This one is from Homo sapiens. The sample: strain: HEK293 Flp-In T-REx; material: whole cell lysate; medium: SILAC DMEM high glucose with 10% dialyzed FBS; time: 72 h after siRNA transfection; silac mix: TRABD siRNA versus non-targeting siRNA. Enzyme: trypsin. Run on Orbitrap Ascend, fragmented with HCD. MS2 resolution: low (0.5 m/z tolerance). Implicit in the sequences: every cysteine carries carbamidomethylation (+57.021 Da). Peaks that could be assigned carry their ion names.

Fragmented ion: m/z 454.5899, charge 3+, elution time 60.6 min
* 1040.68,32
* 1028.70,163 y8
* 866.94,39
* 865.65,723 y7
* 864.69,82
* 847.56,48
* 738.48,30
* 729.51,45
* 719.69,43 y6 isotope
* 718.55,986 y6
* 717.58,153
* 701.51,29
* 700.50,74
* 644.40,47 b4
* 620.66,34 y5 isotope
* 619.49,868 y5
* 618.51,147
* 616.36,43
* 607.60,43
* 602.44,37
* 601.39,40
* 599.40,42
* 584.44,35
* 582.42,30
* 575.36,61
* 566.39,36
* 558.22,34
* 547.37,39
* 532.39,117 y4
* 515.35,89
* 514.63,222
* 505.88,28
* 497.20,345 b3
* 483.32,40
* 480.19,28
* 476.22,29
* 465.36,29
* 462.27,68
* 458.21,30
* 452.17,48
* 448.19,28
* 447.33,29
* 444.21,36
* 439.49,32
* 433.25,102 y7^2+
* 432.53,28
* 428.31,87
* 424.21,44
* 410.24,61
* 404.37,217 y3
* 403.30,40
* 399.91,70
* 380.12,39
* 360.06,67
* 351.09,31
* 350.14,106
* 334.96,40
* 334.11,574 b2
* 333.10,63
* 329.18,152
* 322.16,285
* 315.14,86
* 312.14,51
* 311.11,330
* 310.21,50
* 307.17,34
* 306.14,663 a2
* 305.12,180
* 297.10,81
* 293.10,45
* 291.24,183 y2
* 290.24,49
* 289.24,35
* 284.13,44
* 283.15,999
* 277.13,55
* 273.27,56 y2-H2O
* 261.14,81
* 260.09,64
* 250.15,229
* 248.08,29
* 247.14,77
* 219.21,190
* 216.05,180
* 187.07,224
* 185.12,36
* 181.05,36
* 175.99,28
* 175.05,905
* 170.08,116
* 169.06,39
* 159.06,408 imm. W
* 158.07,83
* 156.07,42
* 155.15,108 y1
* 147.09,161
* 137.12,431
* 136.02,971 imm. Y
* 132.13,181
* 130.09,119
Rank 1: FWYFVSQLK(+8.01)K(+8.01), secure, 99%
Chemical formula: C57[13C]12H96N10[15N]4O14
Calculated monoisotopic mass: 1360.7514 Da
Bond coverage: 8 of 9
Precursor neutral mass: 1360.748 Da
Residues the ladder does not order: F1-W2